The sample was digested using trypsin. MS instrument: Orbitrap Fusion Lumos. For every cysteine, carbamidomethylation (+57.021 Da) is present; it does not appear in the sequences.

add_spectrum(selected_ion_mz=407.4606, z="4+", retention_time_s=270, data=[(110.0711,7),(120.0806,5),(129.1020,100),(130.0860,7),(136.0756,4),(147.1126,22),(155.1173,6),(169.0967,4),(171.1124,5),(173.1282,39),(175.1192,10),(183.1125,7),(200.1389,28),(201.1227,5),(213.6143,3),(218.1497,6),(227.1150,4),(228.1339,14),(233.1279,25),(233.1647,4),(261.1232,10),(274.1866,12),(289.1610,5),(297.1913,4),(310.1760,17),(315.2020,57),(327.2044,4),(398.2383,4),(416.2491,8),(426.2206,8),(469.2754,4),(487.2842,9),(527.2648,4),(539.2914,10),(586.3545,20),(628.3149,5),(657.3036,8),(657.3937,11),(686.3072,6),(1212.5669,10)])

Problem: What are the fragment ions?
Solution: 110.0711 (immonium H); 173.1282 (a2); 175.1192 (y1); 183.1125 (b2-18); 201.1227 (b2); 213.6143 (y3(2+)); 289.1610 (y2); 426.2206 (y3); 527.2648 (y4); 628.3149 (y5); 657.3036 (y11(2+)); 1212.5669 (y10)

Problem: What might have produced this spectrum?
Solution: SLLTSRPEDTTHNR
P(correct): 99%

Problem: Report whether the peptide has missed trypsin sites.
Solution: Zero.